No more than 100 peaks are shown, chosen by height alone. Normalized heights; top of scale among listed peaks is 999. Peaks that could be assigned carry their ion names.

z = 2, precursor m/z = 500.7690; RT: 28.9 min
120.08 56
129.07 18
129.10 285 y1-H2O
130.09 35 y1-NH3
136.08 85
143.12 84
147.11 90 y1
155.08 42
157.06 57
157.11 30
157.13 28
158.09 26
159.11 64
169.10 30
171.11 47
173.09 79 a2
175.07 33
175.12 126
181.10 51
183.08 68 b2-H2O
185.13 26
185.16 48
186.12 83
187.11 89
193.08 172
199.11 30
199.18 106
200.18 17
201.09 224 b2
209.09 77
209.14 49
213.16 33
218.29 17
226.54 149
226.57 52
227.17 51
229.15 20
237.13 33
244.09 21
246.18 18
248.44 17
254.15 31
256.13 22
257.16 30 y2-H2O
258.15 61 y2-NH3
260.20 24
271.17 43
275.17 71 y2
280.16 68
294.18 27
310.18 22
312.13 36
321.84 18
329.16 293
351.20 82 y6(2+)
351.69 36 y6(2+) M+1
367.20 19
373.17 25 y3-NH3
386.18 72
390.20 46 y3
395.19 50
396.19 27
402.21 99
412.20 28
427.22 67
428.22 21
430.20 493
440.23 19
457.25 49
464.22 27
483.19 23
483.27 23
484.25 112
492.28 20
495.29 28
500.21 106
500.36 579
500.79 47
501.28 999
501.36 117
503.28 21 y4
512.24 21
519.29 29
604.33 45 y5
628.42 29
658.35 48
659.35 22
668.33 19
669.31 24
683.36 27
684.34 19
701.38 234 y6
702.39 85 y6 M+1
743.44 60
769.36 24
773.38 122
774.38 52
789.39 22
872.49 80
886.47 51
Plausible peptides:
  EAVPTIDQK, 0.99
Calculated monoisotopic mass: 999.5237 Da | Cleavages seen: 7 of 8 | Protein's organism: Fervidobacterium pennivorans | Precursor neutral mass: 999.523 Da | Cleavage: one end was not made by the enzyme | Residues the ladder does not order: E1-A2

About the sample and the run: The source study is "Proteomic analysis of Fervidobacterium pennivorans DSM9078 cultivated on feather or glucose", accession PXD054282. The origin of the sample is Fervidobacterium pennivorans DSM 9078. Cleavage enzyme: trypsin. Acquired on Orbitrap Exploris 480.